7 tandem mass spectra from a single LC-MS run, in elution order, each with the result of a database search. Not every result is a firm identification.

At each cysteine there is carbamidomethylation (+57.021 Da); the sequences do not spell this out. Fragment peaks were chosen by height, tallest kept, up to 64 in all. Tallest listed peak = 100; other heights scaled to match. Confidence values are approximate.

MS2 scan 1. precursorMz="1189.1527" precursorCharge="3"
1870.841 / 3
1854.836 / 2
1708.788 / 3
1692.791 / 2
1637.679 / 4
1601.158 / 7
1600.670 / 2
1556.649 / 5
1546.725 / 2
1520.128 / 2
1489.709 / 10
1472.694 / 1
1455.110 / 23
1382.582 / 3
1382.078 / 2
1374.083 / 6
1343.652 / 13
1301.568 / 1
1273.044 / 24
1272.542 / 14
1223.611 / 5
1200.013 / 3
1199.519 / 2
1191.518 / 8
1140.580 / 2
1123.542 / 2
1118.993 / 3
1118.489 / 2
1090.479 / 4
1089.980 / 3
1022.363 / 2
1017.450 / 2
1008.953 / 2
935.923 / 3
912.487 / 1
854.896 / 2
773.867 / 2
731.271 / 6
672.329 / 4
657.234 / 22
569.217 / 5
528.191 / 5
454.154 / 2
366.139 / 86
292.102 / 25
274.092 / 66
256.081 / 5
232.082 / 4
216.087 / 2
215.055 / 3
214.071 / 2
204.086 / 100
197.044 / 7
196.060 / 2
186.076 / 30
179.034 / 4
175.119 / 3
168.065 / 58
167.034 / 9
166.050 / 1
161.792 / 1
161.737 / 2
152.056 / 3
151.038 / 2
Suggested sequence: NN[Glycan:HexNAc5Hex6Fuc1NeuAc1]HTASILDR (0.90)
Matched intensity: 69%
Measured neutral mass: 3564.436 Da
Peaks accounted for:
* 175.12 = y1
* 912.49 = y8
* 168.07 = HexNAc-2H2O oxonium
* 186.08 = HexNAc-H2O oxonium
* 204.09 = HexNAc oxonium
* 274.09 = NeuAc-H2O oxonium
* 292.10 = NeuAc oxonium
* 366.14 = HexHexNAc oxonium
* 528.19 = Hex2HexNAc oxonium
* 657.23 = HexHexNAcNeuAc oxonium
* 672.33 = Y1^2
* 773.87 = Y2^2
* 854.90 = Y3^2
* 935.92 = Y4^2
* 1140.58 = Y0
* 1343.65 = Y1
* 1489.71 = Y1+Fuc
* 1546.73 = Y2
* 1692.79 = Y2+Fuc
* 1708.79 = Y3
* 1870.84 = Y4

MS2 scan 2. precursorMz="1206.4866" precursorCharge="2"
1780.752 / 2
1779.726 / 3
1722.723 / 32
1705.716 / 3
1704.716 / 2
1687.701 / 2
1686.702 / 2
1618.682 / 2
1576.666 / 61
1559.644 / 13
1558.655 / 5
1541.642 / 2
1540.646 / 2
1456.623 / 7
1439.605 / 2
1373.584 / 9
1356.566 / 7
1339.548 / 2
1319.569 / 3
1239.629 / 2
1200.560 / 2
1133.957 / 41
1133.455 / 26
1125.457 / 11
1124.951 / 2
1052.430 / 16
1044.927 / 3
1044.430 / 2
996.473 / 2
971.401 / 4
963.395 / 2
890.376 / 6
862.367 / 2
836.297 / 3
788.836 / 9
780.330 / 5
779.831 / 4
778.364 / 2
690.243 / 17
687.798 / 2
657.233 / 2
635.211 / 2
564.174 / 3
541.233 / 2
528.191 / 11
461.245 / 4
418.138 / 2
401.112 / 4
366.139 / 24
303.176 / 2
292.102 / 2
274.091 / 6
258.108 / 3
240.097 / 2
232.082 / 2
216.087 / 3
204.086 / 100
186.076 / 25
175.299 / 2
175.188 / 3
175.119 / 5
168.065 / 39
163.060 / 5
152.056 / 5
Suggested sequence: QECYAFNGTQR plus an N-glycan near 1038 Da; its composition is open (0.90)
Measured neutral mass: 2410.959 Da
Peaks accounted for:
* 175.12 = y1
* 303.18 = y2
* 461.25 = y4
* 258.11 = b2
* 418.14 = b3
* 240.10 = b2-H2O
* 401.11 = b3-NH3
* 564.17 = b4-NH3
* 635.21 = b5-NH3
* 168.07 = HexNAc-2H2O oxonium
* 186.08 = HexNAc-H2O oxonium
* 204.09 = HexNAc oxonium
* 366.14 = HexHexNAc oxonium
* 528.19 = Hex2HexNAc oxonium
* 788.84 = Y1^2
* 890.38 = Y2^2
* 963.40 = Y2+Fuc^2
* 971.40 = Y3^2
* 1052.43 = Y4^2
* 1133.46 = Y5^2
* 1373.58 = Y0
* 1576.67 = Y1
* 1722.72 = Y1+Fuc
* 1133.96 = Y5^2 M+1

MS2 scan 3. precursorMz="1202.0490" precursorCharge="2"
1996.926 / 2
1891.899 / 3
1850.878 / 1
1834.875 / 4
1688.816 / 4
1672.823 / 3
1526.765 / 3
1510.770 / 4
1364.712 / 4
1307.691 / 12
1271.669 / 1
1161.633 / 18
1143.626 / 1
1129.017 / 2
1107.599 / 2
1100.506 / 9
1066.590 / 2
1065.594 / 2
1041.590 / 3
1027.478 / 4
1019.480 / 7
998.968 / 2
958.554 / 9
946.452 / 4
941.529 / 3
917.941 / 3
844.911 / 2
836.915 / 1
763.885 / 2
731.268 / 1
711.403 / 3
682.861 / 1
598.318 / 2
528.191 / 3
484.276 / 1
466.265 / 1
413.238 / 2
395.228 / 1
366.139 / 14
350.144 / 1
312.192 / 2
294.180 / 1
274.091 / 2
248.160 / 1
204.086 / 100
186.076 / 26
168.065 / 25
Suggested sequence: TPLTAN[Glycan:HexNAc4Hex3Fuc1]ITK (0.90)
Matched intensity: 79%
Measured neutral mass: 2402.083 Da
Peaks accounted for:
* 248.16 = y2
* 312.19 = b3
* 413.24 = b4
* 484.28 = b5
* 598.32 = b6
* 711.40 = b7
* 294.18 = b3-H2O
* 395.23 = b4-H2O
* 466.27 = b5-H2O
* 168.07 = HexNAc-2H2O oxonium
* 186.08 = HexNAc-H2O oxonium
* 204.09 = HexNAc oxonium
* 366.14 = HexHexNAc oxonium
* 528.19 = Hex2HexNAc oxonium
* 682.86 = Y2^2
* 763.89 = Y3^2
* 844.91 = Y4^2
* 958.55 = Y0
* 1161.63 = Y1
* 1307.69 = Y1+Fuc
* 1364.71 = Y2
* 1510.77 = Y2+Fuc
* 1526.77 = Y3
* 1688.82 = Y4
* 1850.88 = Y5

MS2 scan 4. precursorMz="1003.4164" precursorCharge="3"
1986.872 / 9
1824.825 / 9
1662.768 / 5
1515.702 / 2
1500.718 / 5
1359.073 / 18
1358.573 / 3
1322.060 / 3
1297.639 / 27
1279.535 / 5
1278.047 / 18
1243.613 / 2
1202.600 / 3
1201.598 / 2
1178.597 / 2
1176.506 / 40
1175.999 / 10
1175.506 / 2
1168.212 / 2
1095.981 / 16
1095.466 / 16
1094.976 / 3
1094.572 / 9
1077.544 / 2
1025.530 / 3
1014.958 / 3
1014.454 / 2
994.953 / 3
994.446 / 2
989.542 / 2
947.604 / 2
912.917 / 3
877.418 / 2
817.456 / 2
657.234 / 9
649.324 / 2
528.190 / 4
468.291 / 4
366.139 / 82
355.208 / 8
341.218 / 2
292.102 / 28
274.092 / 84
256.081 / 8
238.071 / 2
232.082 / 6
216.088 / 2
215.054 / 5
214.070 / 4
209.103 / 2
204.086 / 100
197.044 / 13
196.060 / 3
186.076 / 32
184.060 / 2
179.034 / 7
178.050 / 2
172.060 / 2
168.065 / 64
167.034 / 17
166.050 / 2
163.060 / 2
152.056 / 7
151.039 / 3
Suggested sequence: N[Glycan:HexNAc4Hex5NeuAc1]YSYVIHAK (0.90)
Matched intensity: 66%
Measured neutral mass: 3007.227 Da
Peaks accounted for:
* 355.21 = y3
* 468.29 = y4
* 817.46 = y7
* 877.42 = b7
* 168.07 = HexNAc-2H2O oxonium
* 186.08 = HexNAc-H2O oxonium
* 204.09 = HexNAc oxonium
* 274.09 = NeuAc-H2O oxonium
* 292.10 = NeuAc oxonium
* 366.14 = HexHexNAc oxonium
* 528.19 = Hex2HexNAc oxonium
* 649.32 = Y1^2
* 657.23 = HexHexNAcNeuAc oxonium
* 912.92 = Y4^2
* 1094.57 = Y0
* 1297.64 = Y1
* 1500.72 = Y2
* 1662.77 = Y3
* 1824.83 = Y4
* 1986.87 = Y5
* 209.10 = internal HA

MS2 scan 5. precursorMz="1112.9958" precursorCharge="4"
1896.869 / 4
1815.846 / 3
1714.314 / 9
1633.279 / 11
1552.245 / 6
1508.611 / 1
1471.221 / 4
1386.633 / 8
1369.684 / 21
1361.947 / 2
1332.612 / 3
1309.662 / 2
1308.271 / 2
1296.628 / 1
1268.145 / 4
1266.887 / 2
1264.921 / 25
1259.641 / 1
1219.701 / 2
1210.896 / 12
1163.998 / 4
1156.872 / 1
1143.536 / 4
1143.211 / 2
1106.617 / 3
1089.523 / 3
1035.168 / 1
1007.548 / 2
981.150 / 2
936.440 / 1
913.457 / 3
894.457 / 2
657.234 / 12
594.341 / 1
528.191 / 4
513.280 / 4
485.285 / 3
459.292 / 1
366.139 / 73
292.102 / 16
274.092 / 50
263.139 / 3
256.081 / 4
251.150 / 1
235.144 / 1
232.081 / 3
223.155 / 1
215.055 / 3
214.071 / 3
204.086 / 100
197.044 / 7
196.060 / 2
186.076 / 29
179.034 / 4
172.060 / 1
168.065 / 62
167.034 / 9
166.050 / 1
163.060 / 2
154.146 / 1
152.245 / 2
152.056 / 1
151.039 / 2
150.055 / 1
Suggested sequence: VYIHPFHLVIHN[Glycan:HexNAc4Hex5NeuAc1]ESTCEQLAK (0.90)
Matched intensity: 78%
Measured neutral mass: 4447.954 Da
Peaks accounted for:
* 459.29 = y4
* 936.44 = y8
* 263.14 = b2
* 513.28 = b4
* 894.46 = b7
* 1007.55 = b8
* 1106.62 = b9
* 1219.70 = b10
* 235.14 = a2
* 485.29 = a4
* 168.07 = HexNAc-2H2O oxonium
* 186.08 = HexNAc-H2O oxonium
* 204.09 = HexNAc oxonium
* 274.09 = NeuAc-H2O oxonium
* 292.10 = NeuAc oxonium
* 366.14 = HexHexNAc oxonium
* 528.19 = Hex2HexNAc oxonium
* 657.23 = HexHexNAcNeuAc oxonium
* 913.46 = Y1^3
* 981.15 = Y2^3
* 1035.17 = Y3^3
* 1143.21 = Y5^3
* 1268.15 = Y0^2
* 1369.68 = Y1^2
* 1471.22 = Y2^2
* 1552.25 = Y3^2
* 1633.28 = Y4^2
* 1714.31 = Y5^2
* 223.16 = internal IH-CO
* 251.15 = internal IH
* 594.34 = internal PFHLV
* 1143.54 = Y5^3 M+1

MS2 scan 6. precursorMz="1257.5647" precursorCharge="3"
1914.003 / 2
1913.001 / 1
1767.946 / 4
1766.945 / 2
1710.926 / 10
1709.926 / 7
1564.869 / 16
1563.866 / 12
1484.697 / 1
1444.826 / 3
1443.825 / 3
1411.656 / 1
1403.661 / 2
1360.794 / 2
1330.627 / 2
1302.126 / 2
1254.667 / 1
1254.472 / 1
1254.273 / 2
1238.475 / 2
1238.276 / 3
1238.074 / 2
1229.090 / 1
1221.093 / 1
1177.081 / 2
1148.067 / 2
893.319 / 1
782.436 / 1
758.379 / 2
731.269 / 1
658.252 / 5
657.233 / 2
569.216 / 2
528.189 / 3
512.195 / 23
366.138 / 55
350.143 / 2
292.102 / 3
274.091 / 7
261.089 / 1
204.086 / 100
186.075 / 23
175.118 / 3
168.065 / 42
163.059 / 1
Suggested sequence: no peptide assigned
Measured neutral mass: 3769.672 Da

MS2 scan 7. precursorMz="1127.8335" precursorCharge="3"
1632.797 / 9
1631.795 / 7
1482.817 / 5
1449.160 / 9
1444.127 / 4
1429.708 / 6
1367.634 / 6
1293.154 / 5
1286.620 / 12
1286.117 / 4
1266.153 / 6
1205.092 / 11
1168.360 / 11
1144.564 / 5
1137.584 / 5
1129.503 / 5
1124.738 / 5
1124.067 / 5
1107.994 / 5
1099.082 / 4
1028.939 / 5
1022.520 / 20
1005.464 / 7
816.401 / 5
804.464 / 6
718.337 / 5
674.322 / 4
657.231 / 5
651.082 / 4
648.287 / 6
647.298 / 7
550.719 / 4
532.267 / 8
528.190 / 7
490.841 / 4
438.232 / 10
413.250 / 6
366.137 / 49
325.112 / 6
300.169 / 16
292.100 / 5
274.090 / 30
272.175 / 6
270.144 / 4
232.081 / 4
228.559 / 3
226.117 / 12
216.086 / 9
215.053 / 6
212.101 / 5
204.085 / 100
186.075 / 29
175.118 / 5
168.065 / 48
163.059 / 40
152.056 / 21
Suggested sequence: LWLPVNLTWADLEDR, glycosylated (about 1541 Da of glycan, composition uncertain) (0.90)
Measured neutral mass: 3380.479 Da
Peaks accounted for:
* 175.12 = y1
* 532.27 = y4
* 647.30 = y5
* 718.34 = y6
* 1005.46 = y8
* 300.17 = b2
* 413.25 = b3
* 272.18 = a2
* 168.07 = HexNAc-2H2O oxonium
* 186.08 = HexNAc-H2O oxonium
* 204.09 = HexNAc oxonium
* 366.14 = HexHexNAc oxonium
* 528.19 = Hex2HexNAc oxonium
* 1022.52 = Y1^2
* 1124.07 = Y2^2
* 1205.09 = Y3^2
* 1286.12 = Y4^2
* 1286.62 = Y4^2 M+1

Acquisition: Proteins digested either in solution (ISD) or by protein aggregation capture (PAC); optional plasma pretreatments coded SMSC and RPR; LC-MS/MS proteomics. The protease here was trypsin. Frag. method: HCD.